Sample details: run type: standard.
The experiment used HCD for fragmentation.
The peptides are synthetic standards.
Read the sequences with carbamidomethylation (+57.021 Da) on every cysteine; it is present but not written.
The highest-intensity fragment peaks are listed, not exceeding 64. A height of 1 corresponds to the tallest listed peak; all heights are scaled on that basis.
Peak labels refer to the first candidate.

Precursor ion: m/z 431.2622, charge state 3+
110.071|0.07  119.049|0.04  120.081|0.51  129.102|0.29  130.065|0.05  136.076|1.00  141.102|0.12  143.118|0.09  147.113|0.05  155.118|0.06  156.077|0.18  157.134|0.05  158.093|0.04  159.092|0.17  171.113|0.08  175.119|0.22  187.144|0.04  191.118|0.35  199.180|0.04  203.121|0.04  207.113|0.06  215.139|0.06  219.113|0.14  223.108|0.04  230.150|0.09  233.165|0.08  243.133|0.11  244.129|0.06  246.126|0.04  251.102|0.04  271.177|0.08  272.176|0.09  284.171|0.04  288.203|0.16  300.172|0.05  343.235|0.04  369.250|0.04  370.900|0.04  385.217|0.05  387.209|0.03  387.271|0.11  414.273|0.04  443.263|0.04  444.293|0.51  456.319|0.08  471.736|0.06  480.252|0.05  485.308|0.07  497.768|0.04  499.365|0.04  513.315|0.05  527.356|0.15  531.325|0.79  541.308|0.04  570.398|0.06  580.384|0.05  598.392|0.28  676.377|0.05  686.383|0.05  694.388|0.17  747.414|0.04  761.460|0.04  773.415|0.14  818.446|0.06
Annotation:
y1	175.12
y2	288.20
y3	387.27
y4	444.29
y5	531.33
y6	694.39
b2	230.15
b3	343.24
b4	456.32
b5	527.36
b6	598.39
b7	761.46
y1-NH3	158.09
y2-NH3	271.18
y5-H2O	513.32
y6-H2O	676.38
y7-H2O	747.41
y8-H2O	818.45
b6-H2O	580.38
a6	570.40
internal-TL-CO	187.14
internal-TL	215.14
internal-YS-CO	223.11
internal-SGV	244.13
internal-YS	251.10
internal-LIAA	369.25
imm Y	136.08
ID: KTLIAAYSGVLR (99%)
Mods: none
Precursor mass error: -0.9 ppm
Matched intensity: 55%
Measured neutral mass: 1290.765 Da
Order taken from the database: K1-T2